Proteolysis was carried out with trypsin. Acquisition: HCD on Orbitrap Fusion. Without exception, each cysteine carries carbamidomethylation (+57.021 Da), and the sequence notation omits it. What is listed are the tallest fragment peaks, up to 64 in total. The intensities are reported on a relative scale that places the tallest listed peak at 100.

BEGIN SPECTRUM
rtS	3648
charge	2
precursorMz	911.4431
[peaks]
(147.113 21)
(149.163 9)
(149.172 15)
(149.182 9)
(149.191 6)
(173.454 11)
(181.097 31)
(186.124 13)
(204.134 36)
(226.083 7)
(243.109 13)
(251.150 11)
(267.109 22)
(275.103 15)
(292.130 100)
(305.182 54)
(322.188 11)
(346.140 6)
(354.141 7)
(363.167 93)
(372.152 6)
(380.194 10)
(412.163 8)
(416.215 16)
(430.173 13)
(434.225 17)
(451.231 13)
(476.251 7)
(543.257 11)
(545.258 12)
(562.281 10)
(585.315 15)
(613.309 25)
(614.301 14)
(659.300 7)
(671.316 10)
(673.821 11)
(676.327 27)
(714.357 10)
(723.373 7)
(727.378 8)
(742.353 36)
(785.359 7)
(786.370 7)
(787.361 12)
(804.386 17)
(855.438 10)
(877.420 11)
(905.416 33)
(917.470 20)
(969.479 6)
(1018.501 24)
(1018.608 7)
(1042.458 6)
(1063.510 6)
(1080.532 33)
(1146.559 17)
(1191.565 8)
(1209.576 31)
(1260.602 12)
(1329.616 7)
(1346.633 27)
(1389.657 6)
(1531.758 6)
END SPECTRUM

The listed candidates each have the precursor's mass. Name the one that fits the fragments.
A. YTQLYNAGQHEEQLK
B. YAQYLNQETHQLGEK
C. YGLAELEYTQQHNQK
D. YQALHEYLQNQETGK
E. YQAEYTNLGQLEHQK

(D)
The number of matched b and y ions is 1 for A, 2 for B, 1 for C, 21 for D and 3 for E.

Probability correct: 99%
Labelled peaks: b2 292.130 | b3 363.167 | y3 305.182 | y2 204.134 | b6 742.353 | y9 1080.532 | b7 905.416 | y10 1209.576 | y6 676.327 | y11 1346.633 | b5 613.309 | b8 1018.501 | int HE 267.109 | y1 147.113 | y8 917.470 | b9 1146.559 | y4 434.225 | y7 804.386 | y4-H2O 416.215 | a5 585.315 | b2-NH3 275.103 | y2-H2O 186.124 | int ALHE 451.231 | int HEY 430.173 | int QN 243.109 | b10 1260.602 | y7-NH3 787.361 | y5-NH3 545.258 | int LH 251.150 | y11 2+ 673.821 | int LHEY 543.257 | a7 877.420 | int ALH 322.188 | a6 714.357 | int LHE 380.194 | y5 562.281 | y10-H2O 1191.565 | int HEY-H2O 412.163 | y6-NH3 659.300 | y7-H2O 786.370 | b4 476.251 | int NQE-H2O 354.141 | y11-NH3 1329.616 | int NQE 372.152 | b3-NH3 346.140 | y9-NH3 1063.510